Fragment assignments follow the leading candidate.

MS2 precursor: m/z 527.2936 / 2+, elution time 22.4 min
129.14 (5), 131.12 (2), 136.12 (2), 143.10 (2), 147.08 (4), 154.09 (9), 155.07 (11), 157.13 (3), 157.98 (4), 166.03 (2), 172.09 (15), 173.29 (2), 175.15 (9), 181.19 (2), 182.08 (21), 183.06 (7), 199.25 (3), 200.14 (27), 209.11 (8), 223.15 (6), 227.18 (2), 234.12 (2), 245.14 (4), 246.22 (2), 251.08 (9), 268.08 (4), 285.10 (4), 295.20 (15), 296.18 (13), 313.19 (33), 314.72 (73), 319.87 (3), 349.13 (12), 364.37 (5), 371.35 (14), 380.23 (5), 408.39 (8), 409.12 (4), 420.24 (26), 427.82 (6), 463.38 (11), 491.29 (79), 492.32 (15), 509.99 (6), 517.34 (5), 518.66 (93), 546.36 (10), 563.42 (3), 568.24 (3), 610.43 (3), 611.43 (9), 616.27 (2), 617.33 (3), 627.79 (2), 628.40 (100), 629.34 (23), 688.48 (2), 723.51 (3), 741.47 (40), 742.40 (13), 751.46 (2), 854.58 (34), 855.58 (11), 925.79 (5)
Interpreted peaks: 628.40 -> y6, 518.66 -> prec-H2O²⁺, 491.29 -> y5, 314.72 -> y6²⁺, 741.47 -> y7, 854.58 -> y8, 313.19 -> b3, 200.14 -> b2, 420.24 -> y4, 629.34 -> y6 isotope, 182.08 -> b2-H2O, 492.32 -> y5 isotope, 172.09 -> a2, 295.20 -> b3-H2O, 371.35 -> y7²⁺, 742.40 -> y7 isotope, 349.13 -> y3, 855.58 -> y8 isotope, 463.38 -> y9²⁺, 546.36 -> b5-NH3, 175.15 -> y1, 408.39 -> b4-H2O, 427.82 -> y8²⁺, 245.14 -> y2-NH3, 563.42 -> b5, 617.33 -> b6-NH3, 610.43 -> y6-H2O, 723.51 -> y7-H2O, 157.13 -> y1-H2O
Sequence: QALLHAASSR [99%]
Molecular formula: C44H76N16O14
Precursor error: -0.0 ppm
Intensity explained: 82%
Bond coverage: 8 of 9
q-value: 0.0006
Taxon: Fusarium oxysporum
Stretches of unproven order: none

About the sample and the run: Biological source: Fusarium oxysporum f. sp. lycopersici 4287. The study looks for fungal effectors (Early Root Compatibility effectors) that Fusarium oxysporum secretes during early growth on host and non-host plant roots. Secreted proteins were profiled by LC-MS/MS from apoplastic fluid of infected tomato roots or from fungal culture filtrate. Only one run, likely a culture filtrate sample, is included here. Recorded for this sample: strain: 4287; extract: secreted proteins, 3 kDa cutoff concentrate, in-gel trypsin digest. The peptides result from digestion with trypsin. Instrument = LTQ Orbitrap Elite. Fragment m/z values are accurate only to about 0.5.